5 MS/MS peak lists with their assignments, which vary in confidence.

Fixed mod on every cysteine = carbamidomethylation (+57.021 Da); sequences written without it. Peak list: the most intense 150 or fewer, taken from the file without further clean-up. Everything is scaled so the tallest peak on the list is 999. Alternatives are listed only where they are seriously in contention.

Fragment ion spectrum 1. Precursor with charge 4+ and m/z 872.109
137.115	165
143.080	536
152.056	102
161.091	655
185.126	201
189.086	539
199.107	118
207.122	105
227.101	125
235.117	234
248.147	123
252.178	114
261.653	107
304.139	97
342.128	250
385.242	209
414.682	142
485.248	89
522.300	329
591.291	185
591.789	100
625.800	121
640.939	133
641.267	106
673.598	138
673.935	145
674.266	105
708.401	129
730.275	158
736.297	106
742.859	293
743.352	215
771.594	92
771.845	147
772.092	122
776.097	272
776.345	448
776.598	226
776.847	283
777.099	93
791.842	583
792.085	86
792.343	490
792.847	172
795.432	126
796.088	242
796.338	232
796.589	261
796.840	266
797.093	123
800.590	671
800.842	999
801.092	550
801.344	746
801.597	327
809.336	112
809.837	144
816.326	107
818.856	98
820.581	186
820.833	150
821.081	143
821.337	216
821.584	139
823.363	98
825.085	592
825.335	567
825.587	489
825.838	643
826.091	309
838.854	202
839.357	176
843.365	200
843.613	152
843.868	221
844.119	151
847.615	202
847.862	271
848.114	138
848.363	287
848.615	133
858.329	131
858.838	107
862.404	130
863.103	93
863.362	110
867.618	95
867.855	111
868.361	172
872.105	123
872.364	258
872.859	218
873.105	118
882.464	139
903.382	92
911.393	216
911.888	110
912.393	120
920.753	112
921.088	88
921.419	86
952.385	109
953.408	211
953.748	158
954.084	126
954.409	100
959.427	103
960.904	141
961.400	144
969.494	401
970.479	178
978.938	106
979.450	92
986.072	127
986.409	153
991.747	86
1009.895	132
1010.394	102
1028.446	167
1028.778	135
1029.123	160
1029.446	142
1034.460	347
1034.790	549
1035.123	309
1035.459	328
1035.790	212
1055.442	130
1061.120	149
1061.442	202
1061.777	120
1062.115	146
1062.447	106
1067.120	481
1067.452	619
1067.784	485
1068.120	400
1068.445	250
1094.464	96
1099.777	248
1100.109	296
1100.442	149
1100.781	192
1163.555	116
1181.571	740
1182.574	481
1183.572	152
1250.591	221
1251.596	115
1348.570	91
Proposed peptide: none found

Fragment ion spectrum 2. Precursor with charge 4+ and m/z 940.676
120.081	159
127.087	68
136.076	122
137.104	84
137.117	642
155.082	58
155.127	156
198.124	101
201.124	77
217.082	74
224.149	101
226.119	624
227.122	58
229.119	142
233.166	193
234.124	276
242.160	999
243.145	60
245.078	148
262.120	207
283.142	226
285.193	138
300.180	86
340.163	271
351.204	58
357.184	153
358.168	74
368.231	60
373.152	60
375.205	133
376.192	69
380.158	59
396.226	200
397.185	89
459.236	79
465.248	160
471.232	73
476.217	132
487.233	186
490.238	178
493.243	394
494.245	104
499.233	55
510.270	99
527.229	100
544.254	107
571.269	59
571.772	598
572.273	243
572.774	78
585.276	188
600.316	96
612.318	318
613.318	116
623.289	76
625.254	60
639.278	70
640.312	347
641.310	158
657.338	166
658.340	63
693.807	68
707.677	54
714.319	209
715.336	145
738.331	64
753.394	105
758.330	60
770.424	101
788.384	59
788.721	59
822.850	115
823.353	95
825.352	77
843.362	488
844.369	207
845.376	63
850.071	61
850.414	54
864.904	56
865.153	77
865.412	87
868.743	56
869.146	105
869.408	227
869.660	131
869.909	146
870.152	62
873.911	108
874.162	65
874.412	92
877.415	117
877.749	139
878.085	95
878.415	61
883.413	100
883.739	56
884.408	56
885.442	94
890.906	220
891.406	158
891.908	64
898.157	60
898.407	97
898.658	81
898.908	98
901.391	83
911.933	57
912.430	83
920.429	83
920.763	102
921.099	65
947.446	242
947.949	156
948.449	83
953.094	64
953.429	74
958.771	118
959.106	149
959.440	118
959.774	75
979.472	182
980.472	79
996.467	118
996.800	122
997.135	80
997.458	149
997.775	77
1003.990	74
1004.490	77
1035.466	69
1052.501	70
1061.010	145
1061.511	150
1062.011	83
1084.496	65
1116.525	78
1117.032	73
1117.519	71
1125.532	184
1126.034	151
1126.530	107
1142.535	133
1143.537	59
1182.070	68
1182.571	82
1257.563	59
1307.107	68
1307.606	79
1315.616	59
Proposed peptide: LGPQNFIDETS[Phospho]DIENLLK[Label:13C(6)15N(2)]EEEDYK[Label:13C(6)15N(2)]EENNDSK[Label:13C(6)15N(2)]
How sure: moderate, 65%
Not ruled out: LGPQNFIDET[Phospho]SDIENLLK[Label:13C(6)15N(2)]EEEDYK[Label:13C(6)15N(2)]EENNDSK[Label:13C(6)15N(2)], very weak, 30%
Protein match: Ribosome biogenesis protein BMS1 homolog (BMS1, Q14692)
Peak labels, taking the likeliest candidate: [(242.160, "y2"), (137.117, "y1-H2O"), (226.119, "internal PQ"), (571.772, "y9^2"), (843.362, "y7"), (493.243, "b5-NH3"), (640.312, "b6-NH3"), (234.124, "internal NF-CO"), (340.163, "y3-NH3"), (572.273, "y9^2 isotope"), (947.446, "y15^2"), (283.142, "internal GPQ"), (890.906, "y14^2"), (714.319, "y6"), (262.120, "internal NF"), (844.369, "y7 isotope"), (396.226, "b4"), (585.276, "y5"), (487.233, "internal PQNF"), (1125.532, "y18^2"), (979.472, "y8"), (490.238, "y8^2"), (657.338, "b6"), (120.081, "imm(F)"), (891.406, "y14^2 isotope"), (641.310, "b6-NH3 isotope"), (947.949, "y15^2 isotope"), (155.127, "y1"), (357.184, "y3"), (1126.034, "y18^2 isotope"), (1061.511, "y17^2 isotope"), (245.078, "internal DE"), (1061.010, "y17^2"), (715.336, "internal PQNFID"), (229.119, "internal ID"), (375.205, "internal NFI"), (1142.535, "y9"), (136.076, "imm(Y)"), (822.850, "y13^2"), (1126.530, "y18^2 2nd isotope"), (544.254, "internal EDYK[Label:13C(6)15N(2)]"), (753.394, "b7-NH3"), (494.245, "b5-NH3 isotope"), (770.424, "b7"), (224.149, "y2-H2O"), (198.124, "internal PQ-CO"), (510.270, "b5"), (898.908, "y29^4 3rd isotope"), (898.407, "y29^4 isotope"), (600.316, "internal PQNFI"), (823.353, "y13^2 isotope"), (397.185, "internal GPQN"), (300.180, "internal YK[Label:13C(6)15N(2)]"), (948.449, "y15^2 2nd isotope"), (1062.011, "y17^2 2nd isotope"), (1182.571, "y19^2 isotope"), (898.658, "y29^4 2nd isotope"), (980.472, "y8 isotope"), (1116.525, "y18-H2O^2"), (572.774, "y9^2 2nd isotope"), (825.352, "y7-H2O"), (201.124, "internal ID-CO"), (1004.490, "y16^2 isotope"), (358.168, "internal IDE"), (1003.990, "y16^2"), (217.082, "internal DE-CO"), (471.232, "y4"), (1117.032, "y18-H2O^2 isotope"), (1117.519, "y18-H2O^2 2nd isotope"), (1052.501, "y17-NH3^2"), (376.192, "internal FID"), (693.807, "y11^2"), (1182.070, "y19^2"), (127.087, "internal GP-CO"), (891.908, "y14^2 2nd isotope"), (845.376, "y7 2nd isotope"), (658.340, "b6 isotope"), (368.231, "a4"), (898.157, "y29^4"), (758.330, "y12^2"), (788.721, "y19^3 isotope"), (1143.537, "y9 isotope"), (1257.563, "y10"), (788.384, "y19^3"), (227.122, "internal PQ isotope"), (155.082, "internal GP"), (707.677, "y17^3")]

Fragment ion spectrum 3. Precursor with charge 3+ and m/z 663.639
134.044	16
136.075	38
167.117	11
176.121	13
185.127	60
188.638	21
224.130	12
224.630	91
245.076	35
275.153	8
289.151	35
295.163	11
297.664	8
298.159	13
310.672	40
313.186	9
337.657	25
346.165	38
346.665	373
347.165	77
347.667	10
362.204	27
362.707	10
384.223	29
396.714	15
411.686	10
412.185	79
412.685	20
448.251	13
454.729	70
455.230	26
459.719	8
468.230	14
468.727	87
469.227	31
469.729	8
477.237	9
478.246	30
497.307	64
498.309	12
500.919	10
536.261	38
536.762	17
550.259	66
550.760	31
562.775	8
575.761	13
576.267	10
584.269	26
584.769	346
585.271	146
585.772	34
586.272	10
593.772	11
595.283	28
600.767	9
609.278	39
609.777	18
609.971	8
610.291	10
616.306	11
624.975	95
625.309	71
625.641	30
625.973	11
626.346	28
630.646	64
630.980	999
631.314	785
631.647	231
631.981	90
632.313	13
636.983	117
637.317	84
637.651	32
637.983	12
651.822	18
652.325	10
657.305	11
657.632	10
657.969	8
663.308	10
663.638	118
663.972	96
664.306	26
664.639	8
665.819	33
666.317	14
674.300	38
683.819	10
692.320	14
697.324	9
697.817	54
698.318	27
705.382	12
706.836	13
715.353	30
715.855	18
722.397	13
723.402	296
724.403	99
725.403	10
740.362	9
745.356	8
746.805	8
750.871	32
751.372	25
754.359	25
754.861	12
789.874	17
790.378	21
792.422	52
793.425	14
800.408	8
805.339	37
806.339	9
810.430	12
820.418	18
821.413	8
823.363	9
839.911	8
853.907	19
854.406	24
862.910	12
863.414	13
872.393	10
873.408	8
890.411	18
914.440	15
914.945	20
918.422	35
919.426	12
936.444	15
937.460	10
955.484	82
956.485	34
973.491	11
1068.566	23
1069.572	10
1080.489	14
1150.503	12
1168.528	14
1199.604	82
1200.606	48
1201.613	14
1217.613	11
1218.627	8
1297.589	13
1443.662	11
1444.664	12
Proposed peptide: R[Label:13C(6)15N(4)]R[Label:13C(6)15N(4)]DEDMLYS[Phospho]PELAQR[Label:13C(6)15N(4)]
How sure: very strong, 99%
Modified residues: a heavy SILAC label on R1, a heavy SILAC label on R2, phosphorylation on S9 and a heavy SILAC label on R15
Chemical formula: C60[13C]18H128N13[15N]12O30PS
Share of listed intensity explained: 76%
Protein match: WW domain-binding protein 11 (WBP11, Q9Y2W2)
Order not fixed by the main ion series: none
Peak labels: [(630.980, "precursor-H3PO4^3"), (631.314, "precursor-H3PO4^3 isotope"), (346.665, "b5^2"), (584.769, "b9-H3PO4^2"), (723.402, "y6"), (631.647, "precursor-H3PO4^3 2nd isotope"), (585.271, "b9-H3PO4^2 isotope"), (663.638, "precursor^3"), (724.403, "y6 isotope"), (663.972, "precursor^3 isotope"), (224.630, "b3^2"), (631.981, "precursor-H3PO4^3 3rd isotope"), (468.727, "b7^2"), (955.484, "y8-H3PO4"), (1199.604, "y10-H3PO4"), (412.185, "b6^2"), (347.165, "b5^2 isotope"), (550.259, "b8^2"), (497.307, "y4"), (185.127, "y1"), (697.817, "b11-H3PO4^2"), (792.422, "y7-H3PO4"), (1200.606, "y10-H3PO4 isotope"), (136.075, "imm(Y)"), (289.151, "b4^2"), (245.076, "internal DE"), (585.772, "b9-H3PO4^2 2nd isotope"), (956.485, "y8-H3PO4 isotope"), (550.760, "b8^2 isotope"), (469.227, "b7^2 isotope"), (478.246, "y8-H3PO4^2"), (384.223, "y3"), (626.346, "y5"), (362.204, "y6^2"), (698.318, "b11-H3PO4^2 isotope"), (664.306, "precursor^3 2nd isotope"), (337.657, "b5-H2O^2"), (754.359, "b12-H3PO4^2"), (854.406, "b14-H3PO4^2 isotope"), (1068.566, "y9-H3PO4"), (790.378, "b13-H3PO4^2 isotope"), (412.685, "b6^2 isotope"), (853.907, "b14-H3PO4^2"), (789.874, "b13-H3PO4^2"), (396.714, "y7-H3PO4^2"), (936.444, "b7"), (1168.528, "b9-H3PO4"), (692.320, "b5"), (793.425, "y7-H3PO4 isotope"), (1201.613, "y10-H3PO4 2nd isotope"), (863.414, "y14-H3PO4^2 isotope"), (1297.589, "y10"), (448.251, "b3"), (862.910, "y14-H3PO4^2"), (754.861, "b12-H3PO4^2 isotope"), (498.309, "y4 isotope"), (167.117, "b2^2"), (657.632, "precursor-H2O^3"), (362.707, "y6^2 isotope"), (1069.572, "y9-H3PO4 isotope"), (347.667, "b5^2 2nd isotope"), (725.403, "y6 2nd isotope"), (586.272, "b9-H3PO4^2 3rd isotope"), (872.393, "y7-H2O"), (937.460, "b7 isotope"), (313.186, "y2"), (823.363, "b6"), (746.805, "b11^2"), (664.639, "precursor^3 3rd isotope"), (873.408, "y7-H2O isotope"), (459.719, "b7-H2O^2"), (469.729, "b7^2 2nd isotope"), (657.969, "precursor-H2O^3 isotope")]

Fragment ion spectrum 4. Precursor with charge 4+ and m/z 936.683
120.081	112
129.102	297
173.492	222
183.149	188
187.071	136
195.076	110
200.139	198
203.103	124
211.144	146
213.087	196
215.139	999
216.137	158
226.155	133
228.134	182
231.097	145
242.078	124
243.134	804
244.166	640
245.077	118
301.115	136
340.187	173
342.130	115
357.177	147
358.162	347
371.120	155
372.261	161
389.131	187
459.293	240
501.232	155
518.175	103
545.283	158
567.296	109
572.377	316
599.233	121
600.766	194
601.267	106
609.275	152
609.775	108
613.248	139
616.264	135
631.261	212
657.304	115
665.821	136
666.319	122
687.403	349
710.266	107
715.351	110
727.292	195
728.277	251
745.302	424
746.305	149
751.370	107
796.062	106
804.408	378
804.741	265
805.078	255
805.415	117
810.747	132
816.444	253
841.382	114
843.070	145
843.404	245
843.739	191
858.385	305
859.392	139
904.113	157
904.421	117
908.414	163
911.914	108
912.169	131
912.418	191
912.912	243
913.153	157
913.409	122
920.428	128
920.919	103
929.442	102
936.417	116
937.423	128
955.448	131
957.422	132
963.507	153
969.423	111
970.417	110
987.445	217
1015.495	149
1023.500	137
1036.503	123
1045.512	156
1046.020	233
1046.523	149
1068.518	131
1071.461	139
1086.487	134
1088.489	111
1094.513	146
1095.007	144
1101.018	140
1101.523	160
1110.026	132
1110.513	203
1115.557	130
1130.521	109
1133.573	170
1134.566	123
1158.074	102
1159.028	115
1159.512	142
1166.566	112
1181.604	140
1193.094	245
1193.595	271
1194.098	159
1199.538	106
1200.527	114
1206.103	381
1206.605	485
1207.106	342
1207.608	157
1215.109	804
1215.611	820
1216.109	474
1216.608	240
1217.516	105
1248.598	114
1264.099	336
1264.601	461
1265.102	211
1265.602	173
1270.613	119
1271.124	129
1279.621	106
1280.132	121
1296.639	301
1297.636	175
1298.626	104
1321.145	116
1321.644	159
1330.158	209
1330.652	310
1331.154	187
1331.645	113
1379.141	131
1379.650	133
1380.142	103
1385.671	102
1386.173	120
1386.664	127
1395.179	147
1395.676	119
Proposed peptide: IEDSGENLETEPLESQDRELLDTS[Phospho]FEDLSKPK
How sure: strong, 90%
Not ruled out: IEDSGENLETEPLESQDRELLDT[Phospho]SFEDLSKPK, very weak, 10%
Modified residues: phosphorylation on S24
Chemical formula: C155H248N39O66P
Share of listed intensity explained: 61%
Protein match: Ribonuclease P protein subunit p38 (RPP38, P78345)
Order not fixed by the main ion series: S4-E6, P12-L13, S15-D17, R18-E19, L20-T23, P31-K32
Peak labels, taking the likeliest candidate: [(215.139, "a2"), (1215.611, "y21-H3PO4^2 isotope"), (243.134, "b2"), (1215.109, "y21-H3PO4^2"), (244.166, "y2"), (1216.109, "y21-H3PO4^2 2nd isotope"), (1264.601, "y21^2 isotope"), (745.302, "b7"), (687.403, "y6"), (358.162, "b3"), (1264.099, "y21^2"), (572.377, "y5"), (1330.652, "y23-H3PO4^2 isotope"), (858.385, "b8"), (129.102, "y1-H2O"), (816.444, "y7"), (728.277, "b7-NH3"), (843.404, "y21^3 isotope"), (459.293, "y4"), (1216.608, "y21-H3PO4^2 3rd isotope"), (1046.020, "y18-H3PO4^2 isotope"), (987.445, "b9"), (631.261, "b6"), (1265.102, "y21^2 2nd isotope"), (1330.158, "y23-H3PO4^2"), (1110.513, "y19-H3PO4^2 isotope"), (200.139, "internal NL-CO"), (213.087, "internal ET-H2O"), (727.292, "b7-H2O"), (843.739, "y21^3 2nd isotope"), (183.149, "internal PL-CO"), (1331.154, "y23-H3PO4^2 2nd isotope"), (389.131, "internal EDSG"), (228.134, "internal NL"), (1265.602, "y21^2 3rd isotope"), (340.187, "internal EPL"), (1133.573, "y10-H3PO4"), (908.414, "y31^4"), (372.261, "y3"), (216.137, "internal SK"), (1045.512, "y18-H3PO4^2"), (963.507, "y8"), (1046.523, "y18-H3PO4^2 2nd isotope"), (746.305, "b7 isotope"), (357.177, "internal ENL"), (1094.513, "y18^2"), (211.144, "internal PL"), (231.097, "internal ET"), (843.070, "y21^3"), (1095.007, "y18^2 isotope"), (1159.512, "y19^2 isotope"), (613.248, "b6-H2O"), (1071.461, "b10-NH3"), (859.392, "b8 isotope"), (301.115, "internal GEN"), (187.071, "internal GE"), (1086.487, "b19^2"), (226.155, "y2-H2O"), (1379.650, "y23^2 isotope"), (1110.026, "y19-H3PO4^2"), (1379.141, "y23^2"), (203.103, "internal ET-CO"), (1134.566, "y10-H3PO4 isotope"), (1280.132, "y22-H3PO4^2 isotope"), (245.077, "internal ED"), (1159.028, "y19^2"), (1248.598, "y11-H3PO4"), (1331.645, "y23-H3PO4^2 3rd isotope"), (120.081, "imm(F)"), (969.423, "b9-H2O"), (1088.489, "b10"), (970.417, "b9-H2O isotope"), (567.296, "y10-H3PO4^2"), (1130.521, "y9"), (1279.621, "y22-H3PO4^2"), (1217.516, "b11"), (1380.142, "y23^2 2nd isotope"), (929.442, "y15^2")]

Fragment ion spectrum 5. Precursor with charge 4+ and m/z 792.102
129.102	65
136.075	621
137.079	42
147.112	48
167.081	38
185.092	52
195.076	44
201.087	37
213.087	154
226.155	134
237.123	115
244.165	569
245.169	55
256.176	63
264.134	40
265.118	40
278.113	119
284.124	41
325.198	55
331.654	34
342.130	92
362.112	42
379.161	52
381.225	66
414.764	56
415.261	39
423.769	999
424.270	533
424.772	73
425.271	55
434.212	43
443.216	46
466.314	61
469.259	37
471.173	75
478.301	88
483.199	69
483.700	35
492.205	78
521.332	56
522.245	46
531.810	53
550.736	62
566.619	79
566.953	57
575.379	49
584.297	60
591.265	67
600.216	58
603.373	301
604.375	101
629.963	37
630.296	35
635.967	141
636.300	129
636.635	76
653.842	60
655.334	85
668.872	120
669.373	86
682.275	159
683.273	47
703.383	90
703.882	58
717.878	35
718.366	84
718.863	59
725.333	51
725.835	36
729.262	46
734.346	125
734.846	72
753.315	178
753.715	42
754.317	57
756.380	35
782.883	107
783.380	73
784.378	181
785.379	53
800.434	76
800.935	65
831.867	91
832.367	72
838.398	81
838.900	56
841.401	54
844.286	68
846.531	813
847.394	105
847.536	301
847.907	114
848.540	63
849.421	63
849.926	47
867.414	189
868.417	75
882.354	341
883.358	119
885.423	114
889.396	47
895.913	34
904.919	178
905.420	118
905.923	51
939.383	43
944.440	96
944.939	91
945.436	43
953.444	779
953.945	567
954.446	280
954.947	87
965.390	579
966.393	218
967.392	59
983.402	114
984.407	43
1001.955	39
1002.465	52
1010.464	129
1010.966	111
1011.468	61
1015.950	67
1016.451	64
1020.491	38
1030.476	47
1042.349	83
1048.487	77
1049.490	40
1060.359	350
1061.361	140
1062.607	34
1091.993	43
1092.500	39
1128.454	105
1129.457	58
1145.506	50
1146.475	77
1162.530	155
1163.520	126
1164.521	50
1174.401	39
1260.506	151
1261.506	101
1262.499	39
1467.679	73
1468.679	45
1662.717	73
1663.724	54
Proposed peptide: RVS[Phospho]VCAETYNPDEEEEDTDPRVIHPK
How sure: very strong, 99%
Modified residues: phosphorylation on S3
Chemical formula: C129H202N37O52PS
Share of listed intensity explained: 77%
Protein match: cAMP-dependent protein kinase type II-alpha regulatory subunit (PRKAR2A, P13861)
Order not fixed by the main ion series: R1-V2, S3-V4, D12-E13, E16-D17, T18-D19, P20-I23
Peak labels: [(423.769, "y7^2"), (846.531, "y7"), (953.444, "y16^2"), (136.075, "imm(Y)"), (965.390, "b8-H2O"), (244.165, "y2"), (953.945, "y16^2 isotope"), (424.270, "y7^2 isotope"), (882.354, "b7"), (603.373, "internal PRVIH"), (847.536, "y7 isotope"), (954.446, "y16^2 2nd isotope"), (966.393, "b8-H2O isotope"), (784.378, "b7-H3PO4"), (753.315, "b6"), (904.919, "y15^2"), (682.275, "b5"), (1162.530, "b10-H3PO4"), (213.087, "internal PD"), (1260.506, "b10"), (635.967, "y16^3"), (226.155, "y2-H2O"), (636.300, "y16^3 isotope"), (1010.464, "y17^2"), (1163.520, "b10-H3PO4 isotope"), (278.113, "internal YN"), (883.358, "b7 isotope"), (905.420, "y15^2 isotope"), (237.123, "internal TY-CO"), (983.402, "b8"), (885.423, "b8-H3PO4"), (1010.966, "y17^2 isotope"), (782.883, "y13^2"), (1128.454, "b9-H2O"), (604.375, "internal PRVIH isotope"), (1261.506, "b10 isotope"), (944.440, "y16-H2O^2"), (342.130, "internal PDE"), (944.939, "y16-H2O^2 isotope"), (954.947, "y16^2 3rd isotope"), (655.334, "b6-H3PO4"), (718.366, "y12^2"), (838.398, "y14-H2O^2"), (492.205, "b8^2"), (1048.487, "b9-H3PO4"), (1146.475, "b9"), (636.635, "y16^3 2nd isotope"), (471.173, "internal PDEE"), (424.772, "y7^2 2nd isotope"), (783.380, "y13^2 isotope"), (483.199, "b8-H2O^2"), (381.225, "y3"), (129.102, "y1-H2O"), (256.176, "b2"), (848.540, "y7 2nd isotope"), (1011.468, "y17^2 2nd isotope"), (466.314, "internal PRVI"), (584.297, "b5-H3PO4"), (653.842, "y11^2"), (967.392, "b8-H2O 2nd isotope"), (718.863, "y12^2 isotope"), (1129.457, "b9-H2O isotope"), (600.216, "internal PDEEE"), (754.317, "b6 isotope"), (838.900, "y14-H2O^2 isotope"), (245.169, "y2 isotope"), (325.198, "b3-H3PO4"), (425.271, "y7^2 3rd isotope"), (531.810, "y9^2"), (785.379, "b7-H3PO4 isotope"), (185.092, "internal PD-CO"), (1002.465, "y17-NH3^2 isotope"), (379.161, "internal TYN"), (905.923, "y15^2 2nd isotope"), (1164.521, "b10-H3PO4 2nd isotope"), (147.112, "y1"), (683.273, "b5 isotope"), (729.262, "internal PDEEEE"), (522.245, "b4"), (443.216, "b8-H3PO4^2"), (1091.993, "y18^2"), (984.407, "b8 isotope"), (945.436, "y16-H2O^2 2nd isotope"), (137.079, "imm(Y) isotope"), (265.118, "internal TY"), (1049.490, "b9-H3PO4 isotope"), (1262.499, "b10 2nd isotope"), (1001.955, "y17-NH3^2"), (1092.500, "y18^2 isotope"), (201.087, "internal AE"), (483.700, "b8-H2O^2 isotope"), (895.913, "y15-H2O^2"), (1062.607, "y9")]

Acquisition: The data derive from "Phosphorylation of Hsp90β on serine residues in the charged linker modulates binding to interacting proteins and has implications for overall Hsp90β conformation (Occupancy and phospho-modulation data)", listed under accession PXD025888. The sample comes from Homo sapiens. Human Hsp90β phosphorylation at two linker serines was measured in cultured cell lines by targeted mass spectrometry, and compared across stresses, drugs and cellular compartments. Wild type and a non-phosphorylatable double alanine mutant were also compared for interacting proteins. These spectra were measured on Orbitrap Fusion.